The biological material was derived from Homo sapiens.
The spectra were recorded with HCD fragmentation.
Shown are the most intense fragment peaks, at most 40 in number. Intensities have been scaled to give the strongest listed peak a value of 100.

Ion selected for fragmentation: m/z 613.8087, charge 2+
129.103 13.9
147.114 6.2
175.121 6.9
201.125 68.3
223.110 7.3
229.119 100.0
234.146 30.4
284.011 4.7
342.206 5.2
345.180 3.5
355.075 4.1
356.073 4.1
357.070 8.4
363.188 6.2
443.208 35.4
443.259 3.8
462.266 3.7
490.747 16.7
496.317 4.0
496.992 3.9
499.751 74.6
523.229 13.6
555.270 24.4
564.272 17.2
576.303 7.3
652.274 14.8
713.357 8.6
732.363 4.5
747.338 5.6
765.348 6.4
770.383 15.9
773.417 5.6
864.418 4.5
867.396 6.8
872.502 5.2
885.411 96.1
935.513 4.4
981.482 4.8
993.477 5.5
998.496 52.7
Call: VEIN(deam)GHNVESK
Probability: 0.99
PTMs: deamidation on N4 | Elemental formula: C51H83N15O20 | Calculated monoisotopic mass: 1225.5939 Da | Explained intensity: 84% | Backbone bonds with an ion: 9 of 10 | Source protein: Unconventional myosin-XVIIIa (MYO18A, Q92614) | Location: 277-287 | Residues whose order the peaks leave open: N7-V8
Ion assignments: 129.10 = y(1)-H2O; 147.11 = y(1); 201.13 = a(2); 229.12 = b(2); 234.15 = y(2); 342.21 = b(3); 345.18 = y(3)-H2O; 363.19 = y(3); 443.21 = y(8)^2+; 490.75 = y(9)-H2O^2+; 499.75 = y(9)^2+; 555.27 = y(10)-H2O^2+; 564.27 = y(10)^2+; 576.30 = y(5); 713.36 = y(6); 770.38 = y(7); 864.42 = b(8); 867.40 = y(8)-H2O; 885.41 = y(8); 993.48 = b(9); 998.50 = y(9)